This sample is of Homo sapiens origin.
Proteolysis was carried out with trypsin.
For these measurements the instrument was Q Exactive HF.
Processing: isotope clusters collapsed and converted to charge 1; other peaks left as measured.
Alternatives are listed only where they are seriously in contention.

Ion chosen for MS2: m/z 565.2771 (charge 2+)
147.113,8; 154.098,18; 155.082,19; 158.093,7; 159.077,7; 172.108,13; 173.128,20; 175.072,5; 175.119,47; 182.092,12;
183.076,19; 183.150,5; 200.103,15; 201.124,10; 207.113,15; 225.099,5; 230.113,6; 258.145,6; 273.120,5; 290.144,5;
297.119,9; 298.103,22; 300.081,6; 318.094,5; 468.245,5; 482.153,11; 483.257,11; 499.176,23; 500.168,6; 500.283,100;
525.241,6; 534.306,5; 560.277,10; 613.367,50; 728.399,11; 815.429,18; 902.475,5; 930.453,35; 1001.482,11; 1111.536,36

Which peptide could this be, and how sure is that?
QADSDIPLDR (very high)

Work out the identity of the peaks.
158.093 = y1-17, 172.108 = a2, 175.119 = y1, 182.092 = b2-18, 183.076 = b2-17, 200.103 = b2, 273.120 = y2-17, 290.144 = y2, 297.119 = b3-18, 298.103 = b3-17, 300.081 = int. DSD-18, 318.094 = int. DSD, 483.257 = y4-17, 499.176 = b5-18, 500.168 = b5-17, 500.283 = y4, 613.367 = y5, 728.399 = y6, 815.429 = y7, 930.453 = y8, 1001.482 = y9